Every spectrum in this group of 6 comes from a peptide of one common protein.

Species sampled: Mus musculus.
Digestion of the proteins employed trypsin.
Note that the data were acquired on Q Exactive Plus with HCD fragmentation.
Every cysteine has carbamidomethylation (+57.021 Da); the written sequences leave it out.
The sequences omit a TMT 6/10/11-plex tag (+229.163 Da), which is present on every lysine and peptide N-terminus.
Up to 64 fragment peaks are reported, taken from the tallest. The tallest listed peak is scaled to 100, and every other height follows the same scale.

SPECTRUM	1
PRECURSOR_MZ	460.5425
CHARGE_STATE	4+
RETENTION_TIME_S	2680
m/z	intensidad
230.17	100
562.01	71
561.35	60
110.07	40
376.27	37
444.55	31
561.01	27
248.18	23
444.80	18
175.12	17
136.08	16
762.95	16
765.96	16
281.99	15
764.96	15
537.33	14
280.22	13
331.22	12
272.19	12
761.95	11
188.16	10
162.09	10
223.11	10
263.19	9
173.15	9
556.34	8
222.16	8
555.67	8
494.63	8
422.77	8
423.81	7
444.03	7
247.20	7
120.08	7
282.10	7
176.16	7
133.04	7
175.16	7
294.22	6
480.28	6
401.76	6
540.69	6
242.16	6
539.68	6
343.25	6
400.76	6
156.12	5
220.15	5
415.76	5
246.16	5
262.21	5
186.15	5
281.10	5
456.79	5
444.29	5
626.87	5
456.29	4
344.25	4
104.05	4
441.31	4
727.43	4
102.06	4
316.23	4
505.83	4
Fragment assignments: 102.06 imm(E), 120.08 imm(F), 230.17 cleaved tag, 294.22 b1++, 376.27 y1, 415.76 b3++, 456.29 precursor-NH3++++, 480.28 b4++, 626.87 y6++
Candidates, best first:
1. KNEEFKK (prob. 0.95)

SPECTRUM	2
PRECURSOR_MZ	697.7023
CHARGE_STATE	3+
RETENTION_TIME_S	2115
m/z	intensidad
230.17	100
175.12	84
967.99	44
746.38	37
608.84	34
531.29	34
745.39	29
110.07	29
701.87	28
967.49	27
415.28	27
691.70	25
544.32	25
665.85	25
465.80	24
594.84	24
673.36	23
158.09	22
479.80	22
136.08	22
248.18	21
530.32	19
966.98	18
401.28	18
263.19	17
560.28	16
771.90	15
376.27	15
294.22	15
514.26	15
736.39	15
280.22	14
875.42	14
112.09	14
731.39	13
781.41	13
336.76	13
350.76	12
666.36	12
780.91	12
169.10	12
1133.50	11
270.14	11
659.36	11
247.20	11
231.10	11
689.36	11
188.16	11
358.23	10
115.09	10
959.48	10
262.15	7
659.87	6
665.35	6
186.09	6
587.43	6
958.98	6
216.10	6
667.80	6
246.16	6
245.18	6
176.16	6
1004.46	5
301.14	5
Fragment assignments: 112.09 imm(R-NH3), 158.09 y1-NH3, 169.10 int. AP, 175.12 y1, 216.10 int. GSA, 230.17 cleaved tag, 262.15 y2, 270.14 int. PAT, 294.22 b1++, 350.76 b2++, 415.28 b3++, 479.80 b4++, 514.26 y5-NH3, 531.29 y5, 544.32 b5++, 587.43 b1, 608.84 b6++, 673.36 b7++, 689.36 y7, 691.70 precursor-H2O+++, 701.87 b8++, 736.39 b9-H2O++, 745.39 b9++, 746.38 y8, 771.90 b10-H2O++, 780.91 b10++, 781.41 b10++ isotope, 875.42 y9, 1004.46 y10, 1133.50 y11
Candidates, best first:
1. KLEEEEEGSAPATSR (prob. 0.99)

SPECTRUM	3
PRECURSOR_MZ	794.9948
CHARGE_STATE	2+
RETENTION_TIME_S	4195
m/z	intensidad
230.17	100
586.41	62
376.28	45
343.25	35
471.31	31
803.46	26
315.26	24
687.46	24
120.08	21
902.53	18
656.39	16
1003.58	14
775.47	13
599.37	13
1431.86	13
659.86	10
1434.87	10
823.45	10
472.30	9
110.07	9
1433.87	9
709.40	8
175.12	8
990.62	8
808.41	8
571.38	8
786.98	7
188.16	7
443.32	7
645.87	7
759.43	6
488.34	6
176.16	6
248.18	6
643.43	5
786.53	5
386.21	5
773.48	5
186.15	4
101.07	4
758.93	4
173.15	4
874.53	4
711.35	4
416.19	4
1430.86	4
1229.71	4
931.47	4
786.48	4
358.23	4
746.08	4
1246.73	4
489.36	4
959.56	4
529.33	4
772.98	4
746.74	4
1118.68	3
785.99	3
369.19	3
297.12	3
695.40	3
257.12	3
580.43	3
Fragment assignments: 101.07 imm(Q), 120.08 imm(F), 230.17 cleaved tag, 257.12 int. QQ, 315.26 a1, 343.25 b1, 376.28 y1, 443.32 a2, 471.31 b2, 489.36 y2, 571.38 a3, 586.41 y3, 599.37 b3, 656.39 b4, 687.46 y4, 775.47 a5, 785.99 precursor-H2O++, 786.48 precursor-NH3++, 786.53 y5, 786.98 precursor-NH3++ isotope, 803.46 b5, 874.53 a6, 902.53 b6, 990.62 y7, 1003.58 b7, 1118.68 y8, 1229.71 y9-NH3, 1246.73 y9
Candidates, best first:
1. LQQGFVTPLK (prob. 0.99)

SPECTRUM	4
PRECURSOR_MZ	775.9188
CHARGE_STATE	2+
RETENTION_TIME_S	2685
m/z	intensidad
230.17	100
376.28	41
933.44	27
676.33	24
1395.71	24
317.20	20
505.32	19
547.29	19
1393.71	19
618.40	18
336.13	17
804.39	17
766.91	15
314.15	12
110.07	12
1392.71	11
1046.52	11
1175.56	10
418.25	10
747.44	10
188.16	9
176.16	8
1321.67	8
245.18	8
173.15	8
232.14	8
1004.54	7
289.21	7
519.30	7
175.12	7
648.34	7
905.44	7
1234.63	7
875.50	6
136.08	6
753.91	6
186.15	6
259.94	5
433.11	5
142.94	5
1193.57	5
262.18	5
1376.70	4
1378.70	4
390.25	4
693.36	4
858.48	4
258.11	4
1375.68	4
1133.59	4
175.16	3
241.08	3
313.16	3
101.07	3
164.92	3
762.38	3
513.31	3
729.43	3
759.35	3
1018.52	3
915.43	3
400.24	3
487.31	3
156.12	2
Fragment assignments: 101.07 imm(Q), 230.17 cleaved tag, 258.11 int. EQ, 289.21 a1, 317.20 b1, 376.28 y1, 390.25 a2, 400.24 b2-H2O, 418.25 b2, 487.31 y2-H2O, 505.32 y2, 519.30 a3, 547.29 b3, 618.40 y3, 648.34 a4, 676.33 b4, 729.43 y4-H2O, 747.44 y4, 766.91 precursor-H2O++, 804.39 b5, 858.48 y5-NH3, 875.50 y5, 905.44 a6, 915.43 b6-H2O, 933.44 b6, 1004.54 y6, 1018.52 a7, 1046.52 b7, 1133.59 y7, 1175.56 b8, 1234.63 y8
Candidates, best first:
1. STEEQEIEK (prob. 0.99)

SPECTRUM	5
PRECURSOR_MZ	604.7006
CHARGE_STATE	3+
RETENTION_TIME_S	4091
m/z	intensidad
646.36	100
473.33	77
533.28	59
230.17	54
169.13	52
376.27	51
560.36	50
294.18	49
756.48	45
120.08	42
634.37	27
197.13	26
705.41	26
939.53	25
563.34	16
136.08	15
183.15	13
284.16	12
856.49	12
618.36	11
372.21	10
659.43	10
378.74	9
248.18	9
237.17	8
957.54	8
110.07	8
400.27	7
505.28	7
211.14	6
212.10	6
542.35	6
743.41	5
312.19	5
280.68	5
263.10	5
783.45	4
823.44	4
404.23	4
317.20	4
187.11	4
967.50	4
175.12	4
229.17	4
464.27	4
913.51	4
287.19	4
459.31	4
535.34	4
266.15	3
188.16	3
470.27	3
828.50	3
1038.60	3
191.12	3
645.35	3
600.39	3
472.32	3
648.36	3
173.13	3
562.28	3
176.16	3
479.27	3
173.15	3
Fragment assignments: 169.13 int. VP-CO, 183.15 int. LP-CO, 187.11 int. VS, 197.13 int. VP, 211.14 int. LP, 230.17 cleaved tag, 237.17 y2++, 266.15 int. PVS-H2O, 280.68 y3++, 284.16 int. PVS, 294.18 int. PLT-H2O, 312.19 int. PLT, 317.20 b1, 376.27 y1, 378.74 y5++, 404.23 b2, 473.33 y2, 505.28 a3, 533.28 b3, 535.34 y8++, 542.35 y3-H2O, 560.36 y3, 618.36 a4, 646.36 b4, 659.43 y4, 743.41 b5, 756.48 y5, 828.50 a6, 856.49 b6, 939.53 b7-H2O, 957.54 b7, 1038.60 b8-H2O
Candidates, best first:
1. SSELPLTVPVSPK (prob. 0.99)

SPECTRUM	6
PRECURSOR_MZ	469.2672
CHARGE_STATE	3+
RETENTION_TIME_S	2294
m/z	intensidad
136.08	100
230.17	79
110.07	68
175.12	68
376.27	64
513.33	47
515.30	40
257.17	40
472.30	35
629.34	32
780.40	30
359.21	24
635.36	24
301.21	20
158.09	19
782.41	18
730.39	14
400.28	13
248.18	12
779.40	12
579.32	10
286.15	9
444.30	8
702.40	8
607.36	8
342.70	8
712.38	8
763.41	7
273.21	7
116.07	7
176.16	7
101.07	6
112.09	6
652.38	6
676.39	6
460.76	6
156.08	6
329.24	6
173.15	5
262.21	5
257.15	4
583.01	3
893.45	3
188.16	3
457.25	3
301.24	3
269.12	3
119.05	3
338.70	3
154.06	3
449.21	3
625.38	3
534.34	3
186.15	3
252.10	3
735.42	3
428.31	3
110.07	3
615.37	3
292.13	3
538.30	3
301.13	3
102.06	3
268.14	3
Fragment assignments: 110.07 imm(H), 136.08 imm(Y), 230.17 cleaved tag, 257.17 y2++, 273.21 a1, 301.13 int. YH, 301.21 b1, 338.70 y3++, 376.27 y1, 400.28 b2, 513.33 y2, 515.30 b3, 629.34 b4, 676.39 y3, 702.40 a5, 712.38 b5-H2O, 730.39 b5, 893.45 b6
Candidates, best first:
1. AVDNTYHK (prob. 0.90)

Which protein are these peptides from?
Targeting protein for Xklp2 (Tpx2, A2APB8).

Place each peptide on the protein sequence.
LQQGFVTPLK (66-75), AVDNTYHK (76-83), KLEEEEEGSAPATSR (168-182), STEEQEIEK (211-219), KNEEFKK (233-239), SSELPLTVPVSPK (727-739).

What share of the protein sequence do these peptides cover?
62 of its 745 residues (8%).